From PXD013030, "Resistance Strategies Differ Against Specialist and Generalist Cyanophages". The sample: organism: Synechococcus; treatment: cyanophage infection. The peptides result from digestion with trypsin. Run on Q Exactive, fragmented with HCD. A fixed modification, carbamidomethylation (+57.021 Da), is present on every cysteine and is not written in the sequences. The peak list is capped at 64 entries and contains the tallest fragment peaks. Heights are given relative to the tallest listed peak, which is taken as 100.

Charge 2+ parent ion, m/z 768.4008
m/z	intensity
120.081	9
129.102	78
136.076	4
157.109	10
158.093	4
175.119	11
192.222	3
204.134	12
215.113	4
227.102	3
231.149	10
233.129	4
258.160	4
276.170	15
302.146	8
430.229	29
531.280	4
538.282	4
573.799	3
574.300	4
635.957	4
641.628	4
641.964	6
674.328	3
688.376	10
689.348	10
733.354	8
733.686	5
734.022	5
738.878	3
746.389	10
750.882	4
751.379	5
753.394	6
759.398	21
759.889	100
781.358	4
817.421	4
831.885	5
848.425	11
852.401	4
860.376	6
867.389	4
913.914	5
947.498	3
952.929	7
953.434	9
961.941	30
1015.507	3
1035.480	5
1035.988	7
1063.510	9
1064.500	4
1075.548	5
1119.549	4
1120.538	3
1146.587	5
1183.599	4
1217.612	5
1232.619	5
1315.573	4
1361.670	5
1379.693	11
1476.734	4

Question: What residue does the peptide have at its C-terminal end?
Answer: Arginine (R).

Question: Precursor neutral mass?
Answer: Taking the proton mass 1.00728 off the m/z and then multiplying by 2 gives 1534.787 Da.

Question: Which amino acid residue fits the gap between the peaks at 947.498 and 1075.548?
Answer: The peaks are 128.050 apart, matching glutamine (Q) with residue mass 128.059.

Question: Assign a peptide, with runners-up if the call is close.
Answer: RFLSNTEVQAASGR, probability 0.99

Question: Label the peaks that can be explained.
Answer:
m/z 175.119: y1
m/z 688.376: y7
m/z 817.421: y8
m/z 1119.549: y11
m/z 1232.619: y12
m/z 1379.693: y13
m/z 848.425: b7
m/z 947.498: b8
m/z 1075.548: b9
m/z 538.282: b9^2
m/z 1146.587: b10
m/z 573.799: b10^2
m/z 1217.612: b11
m/z 1361.670: b13
m/z 157.109: y1-H2O
m/z 158.093: y1-NH3
m/z 215.113: y2-NH3
m/z 302.146: y3-NH3
m/z 759.398: prec-H2O^2
m/z 759.889: prec-NH3^2
m/z 120.081: Imm-F
m/z 574.300: b10^2 isotope

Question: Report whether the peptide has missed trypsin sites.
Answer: 1; cleavage was missed after R1.

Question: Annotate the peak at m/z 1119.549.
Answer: The identity of the m/z 1119.549 peak is y11: the last 11 residues (SNTEVQAASGR), charge 1+.